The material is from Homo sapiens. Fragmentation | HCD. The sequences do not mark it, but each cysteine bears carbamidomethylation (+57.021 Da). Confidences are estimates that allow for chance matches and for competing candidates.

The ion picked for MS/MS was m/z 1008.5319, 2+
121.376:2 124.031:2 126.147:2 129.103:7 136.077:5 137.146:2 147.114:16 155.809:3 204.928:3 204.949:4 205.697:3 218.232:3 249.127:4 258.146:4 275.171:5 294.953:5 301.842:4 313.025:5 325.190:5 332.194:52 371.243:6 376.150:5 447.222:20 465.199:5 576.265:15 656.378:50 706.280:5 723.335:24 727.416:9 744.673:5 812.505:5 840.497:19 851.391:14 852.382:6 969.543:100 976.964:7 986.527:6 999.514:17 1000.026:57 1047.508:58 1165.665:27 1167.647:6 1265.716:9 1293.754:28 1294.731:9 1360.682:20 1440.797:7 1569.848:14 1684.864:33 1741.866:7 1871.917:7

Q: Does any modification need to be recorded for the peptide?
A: No, none to report.

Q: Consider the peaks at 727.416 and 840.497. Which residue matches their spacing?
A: Peak-to-peak difference 113.081; matches leucine or isoleucine (L/I), residue mass 113.084.

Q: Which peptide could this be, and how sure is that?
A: RLTVADALEPVQFEDGQK [99%]

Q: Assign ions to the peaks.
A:
* 147.114 = y1
* 275.171 = y2
* 332.194 = y3
* 447.222 = y4
* 576.265 = y5
* 723.335 = y6
* 851.391 = y7
* 1047.508 = y9
* 1360.682 = y12
* 371.243 = b3
* 656.378 = b6
* 727.416 = b7
* 840.497 = b8
* 969.543 = b9
* 1165.665 = b11
* 1440.797 = b13
* 1569.848 = b14
* 1684.864 = b15
* 129.103 = y1-H2O
* 258.146 = y2-NH3
* 812.505 = a8
* 999.514 = prec-H2O^2
* 1000.026 = prec-NH3^2
* 325.190 = int PVQ

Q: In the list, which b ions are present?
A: b3, b6, b7, b8, b9, b11, b13, b14 and b15.

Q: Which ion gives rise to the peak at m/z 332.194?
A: The peak at m/z 332.194 is the ion y3, which here means the last 3 residues (GQK), charge 1+.